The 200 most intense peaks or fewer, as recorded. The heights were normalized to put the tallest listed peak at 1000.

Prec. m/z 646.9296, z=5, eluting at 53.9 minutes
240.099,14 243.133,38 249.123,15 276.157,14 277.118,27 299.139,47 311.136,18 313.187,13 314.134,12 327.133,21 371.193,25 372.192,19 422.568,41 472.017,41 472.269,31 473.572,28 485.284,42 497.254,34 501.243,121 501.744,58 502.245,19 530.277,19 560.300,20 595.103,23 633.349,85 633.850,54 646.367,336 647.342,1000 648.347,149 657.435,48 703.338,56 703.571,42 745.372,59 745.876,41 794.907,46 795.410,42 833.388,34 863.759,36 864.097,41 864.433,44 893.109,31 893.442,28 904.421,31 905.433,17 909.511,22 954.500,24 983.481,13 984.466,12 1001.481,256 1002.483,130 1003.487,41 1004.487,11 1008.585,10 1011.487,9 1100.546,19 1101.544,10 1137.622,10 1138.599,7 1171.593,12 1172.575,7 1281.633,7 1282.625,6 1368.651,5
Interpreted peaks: 560.300 (y4), 833.388 (y7), 904.421 (y8), 1001.481 (y9), 501.243 (y9^2+), 1100.546 (y10), 1171.593 (y11), 1011.487 (y19^2+), 863.759 (y24^3+), 243.133 (b2), 371.193 (b3), 983.481 (y9-18), 984.466 (y9-17), 703.338 (y14-17^2+), 313.187 (internal-QAL), 314.134 (internal-SPE), 501.744 (y9^2+ 13C), 502.245 (y9^2+ 13C2), 864.097 (y24^3+ 13C), 864.433 (y24^3+ 13C2), 1002.483 (y9 13C), 1003.487 (y9 13C2), 1004.487 (y9 13C3), 1101.544 (y10 13C)
Top candidate: LEQALSPEVLELRNESGGHAVPAGSETHFR
Reliability: 90%
Molecular formula: C139H220N42O47
Calculated monoisotopic mass: 3229.6116 Da
Intensity explained: 30%
Bond coverage: 10 of 29
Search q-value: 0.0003
Protein match: BolA-like protein 1 (Bola1, Q9D8S9)
Position in protein: 40-69
Protein's organism: Mus musculus
Residues the ladder does not order: L1-E2, A4-S6, P7-E11, L12-H19, G24-E26, T27-R30

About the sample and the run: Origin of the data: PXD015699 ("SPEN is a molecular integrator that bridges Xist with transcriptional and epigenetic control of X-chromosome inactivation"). The sample originates from Mus musculus. Conditions of this sample: material: nuclear extract; extract: GFP-trap immunoprecipitate. Proteins were subjected to digestion with trypsin. How were the spectra acquired? On Q Exactive HF-X, using HCD.